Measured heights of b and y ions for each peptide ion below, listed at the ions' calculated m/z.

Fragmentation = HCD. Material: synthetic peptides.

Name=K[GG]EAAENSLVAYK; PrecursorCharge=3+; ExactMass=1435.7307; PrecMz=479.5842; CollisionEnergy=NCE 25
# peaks
m/z=480.28 h=100 id=y4
m/z=381.21 h=30 id=y3
m/z=643.30 h=25 id=b5
m/z=593.37 h=24 id=y5
m/z=147.11 h=23 id=y1
m/z=844.38 h=21 id=b7
m/z=514.26 h=19 id=b4
m/z=680.40 h=17 id=y6
m/z=757.35 h=13 id=b6
m/z=310.18 h=12 id=y2
m/z=443.22 h=10 id=b3
m/z=422.69 h=9 id=b7^2+
m/z=794.44 h=9 id=y7
m/z=372.19 h=7 id=b2
m/z=379.18 h=4 id=b6^2+
m/z=462.25 h=4 id=y8^2+
m/z=240.64 h=3 id=y4^2+
m/z=297.19 h=3 id=y5^2+
m/z=322.16 h=3 id=b5^2+
m/z=957.46 h=3 id=b8
m/z=923.48 h=2 id=y8
END

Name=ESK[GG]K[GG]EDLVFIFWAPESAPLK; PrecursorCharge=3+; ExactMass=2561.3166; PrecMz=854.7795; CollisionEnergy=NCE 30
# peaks
m/z=741.41 h=100 id=y7
m/z=812.45 h=59 id=y8
m/z=998.53 h=55 id=y9
m/z=1145.60 h=40 id=y10
m/z=357.25 h=31 id=y3
m/z=652.83 h=14 id=b9^2+
m/z=1157.58 h=14 id=b8
m/z=371.21 h=10 id=y7^2+
m/z=515.32 h=9 id=y5
m/z=709.37 h=9 id=b10^2+
m/z=1058.51 h=8 id=b7
m/z=1258.68 h=8 id=y11
m/z=1304.65 h=8 id=b9
m/z=428.29 h=7 id=y4
m/z=579.29 h=6 id=b8^2+
m/z=782.90 h=5 id=b11^2+
m/z=147.11 h=4 id=y1
m/z=459.22 h=4 id=b3
m/z=830.40 h=4 id=b5
m/z=1405.75 h=4 id=y12
m/z=1417.73 h=4 id=b10
m/z=701.36 h=3 id=b4
m/z=875.94 h=3 id=b12^2+
m/z=911.46 h=3 id=b13^2+
m/z=945.43 h=3 id=b6
m/z=1564.80 h=3 id=b11
m/z=529.76 h=2 id=b7^2+
m/z=573.30 h=2 id=y10^2+
m/z=260.20 h=1 id=y2
m/z=406.73 h=1 id=y8^2+
m/z=499.77 h=1 id=y9^2+
END

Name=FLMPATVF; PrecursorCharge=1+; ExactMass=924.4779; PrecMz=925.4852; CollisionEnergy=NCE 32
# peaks
m/z=534.29 h=100 id=y5
m/z=261.16 h=86 id=b2
m/z=665.33 h=15 id=y6
m/z=265.15 h=12 id=y2
m/z=392.20 h=11 id=b3
m/z=366.20 h=10 id=y3
m/z=489.25 h=7 id=b4
m/z=437.24 h=5 id=y4
m/z=166.09 h=4 id=y1
END

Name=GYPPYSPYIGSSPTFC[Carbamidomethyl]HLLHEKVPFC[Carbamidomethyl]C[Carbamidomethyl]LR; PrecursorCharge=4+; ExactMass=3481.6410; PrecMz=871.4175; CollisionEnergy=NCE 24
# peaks
m/z=852.39 h=100 id=y6
m/z=1055.84 h=75 id=y26^3+
m/z=1088.19 h=62 id=y27^3+
m/z=1107.54 h=62 id=y17^2+
m/z=738.70 h=50 id=y17^3+
m/z=940.13 h=50 id=y23^3+
m/z=426.70 h=38 id=y6^2+
m/z=1223.08 h=38 id=y20^2+
m/z=969.14 h=25 id=y24^3+
m/z=934.96 h=12 id=y14^2+
m/z=1279.63 h=12 id=y21^2+
END

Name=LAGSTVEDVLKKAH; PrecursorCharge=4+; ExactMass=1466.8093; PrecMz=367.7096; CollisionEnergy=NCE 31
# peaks
m/z=156.08 h=100 id=y1
m/z=470.27 h=60 id=y8^2+
m/z=483.30 h=40 id=y4
m/z=596.39 h=32 id=y5
m/z=355.21 h=29 id=y3
m/z=185.13 h=25 id=b2
m/z=227.11 h=24 id=y2
m/z=348.23 h=24 id=y6^2+
m/z=242.15 h=23 id=b3
m/z=405.75 h=23 id=y7^2+
m/z=298.70 h=15 id=y5^2+
m/z=519.80 h=14 id=y9^2+
m/z=430.23 h=8 id=b5
m/z=452.25 h=7 id=y13^3+
m/z=695.46 h=6 id=y6
m/z=810.48 h=6 id=y7
m/z=329.18 h=4 id=b4
m/z=570.32 h=3 id=y10^2+
m/z=939.53 h=3 id=y8
m/z=438.25 h=1 id=b13^3+
END

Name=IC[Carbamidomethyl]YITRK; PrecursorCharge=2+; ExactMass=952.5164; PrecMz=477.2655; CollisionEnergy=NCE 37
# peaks
m/z=680.41 h=100 id=y5
m/z=840.44 h=71 id=y6
m/z=517.35 h=40 id=y4
m/z=274.12 h=20 id=b2
m/z=404.26 h=19 id=y3
m/z=420.72 h=14 id=y6^2+
m/z=147.11 h=8 id=y1
m/z=437.19 h=6 id=b3
m/z=303.21 h=4 id=y2
m/z=340.71 h=1 id=y5^2+
END

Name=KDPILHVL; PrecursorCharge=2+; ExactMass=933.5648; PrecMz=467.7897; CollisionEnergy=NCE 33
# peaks
m/z=567.35 h=100 id=b5
m/z=691.45 h=97 id=y6
m/z=368.23 h=88 id=y3
m/z=352.71 h=74 id=b6^2+
m/z=704.41 h=68 id=b6
m/z=132.10 h=62 id=y1
m/z=244.13 h=53 id=b2
m/z=231.17 h=32 id=y2
m/z=346.23 h=32 id=y6^2+
m/z=481.31 h=29 id=y4
m/z=806.48 h=15 id=y7
END

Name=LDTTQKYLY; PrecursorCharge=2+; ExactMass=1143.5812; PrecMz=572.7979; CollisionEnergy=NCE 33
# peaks
m/z=182.08 h=100 id=y1
m/z=850.43 h=68 id=b7
m/z=229.12 h=58 id=b2
m/z=586.32 h=22 id=y4
m/z=295.17 h=21 id=y2
m/z=714.38 h=15 id=y5
m/z=687.37 h=14 id=b6
m/z=963.51 h=14 id=b8
m/z=815.43 h=13 id=y6
m/z=916.48 h=13 id=y7
m/z=559.27 h=10 id=b5
m/z=330.17 h=9 id=b3
m/z=1031.50 h=9 id=y8
END